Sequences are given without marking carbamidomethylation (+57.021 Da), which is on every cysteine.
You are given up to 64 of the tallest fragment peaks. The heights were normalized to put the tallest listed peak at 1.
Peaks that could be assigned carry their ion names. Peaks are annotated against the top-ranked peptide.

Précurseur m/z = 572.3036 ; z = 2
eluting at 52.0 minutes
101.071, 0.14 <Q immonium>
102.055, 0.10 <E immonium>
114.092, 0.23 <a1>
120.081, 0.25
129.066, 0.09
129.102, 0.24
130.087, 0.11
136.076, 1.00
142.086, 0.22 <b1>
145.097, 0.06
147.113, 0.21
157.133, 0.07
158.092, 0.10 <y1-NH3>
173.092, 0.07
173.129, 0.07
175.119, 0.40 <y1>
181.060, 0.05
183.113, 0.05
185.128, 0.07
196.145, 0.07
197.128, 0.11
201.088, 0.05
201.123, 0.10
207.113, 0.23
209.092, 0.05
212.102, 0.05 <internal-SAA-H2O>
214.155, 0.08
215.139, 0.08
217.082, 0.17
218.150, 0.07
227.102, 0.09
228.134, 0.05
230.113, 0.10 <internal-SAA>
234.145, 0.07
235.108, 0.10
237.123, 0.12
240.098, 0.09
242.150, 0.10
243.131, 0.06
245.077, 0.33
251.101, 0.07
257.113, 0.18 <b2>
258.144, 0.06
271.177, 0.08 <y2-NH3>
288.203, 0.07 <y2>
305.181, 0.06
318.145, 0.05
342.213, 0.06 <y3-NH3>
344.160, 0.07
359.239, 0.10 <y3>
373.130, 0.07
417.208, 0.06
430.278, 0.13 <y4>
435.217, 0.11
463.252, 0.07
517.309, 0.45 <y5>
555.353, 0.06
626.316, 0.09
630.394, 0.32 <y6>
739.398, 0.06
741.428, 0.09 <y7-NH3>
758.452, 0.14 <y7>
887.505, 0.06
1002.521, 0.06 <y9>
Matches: {"(ac)-VDEQLSAALR": "99%"}
Modified residues: acetylation on the N-terminus | Elemental formula: C48H82N14O18 | Error: -0.4 ppm | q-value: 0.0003 | Protein match: Lethal (3) 80Fj, isoform A (l(3)80Fj, Q7PLL6) | Precursor neutral mass: 1142.593 Da | Stretches of unproven order: none

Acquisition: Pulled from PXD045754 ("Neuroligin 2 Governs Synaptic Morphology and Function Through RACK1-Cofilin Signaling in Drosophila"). Biological source: Drosophila melanogaster. Experimental condition: extract: affinity pull-down. The protein sample was treated with trypsin for digestion. Mass spectrometer: Q Exactive. Fragmentation method: HCD.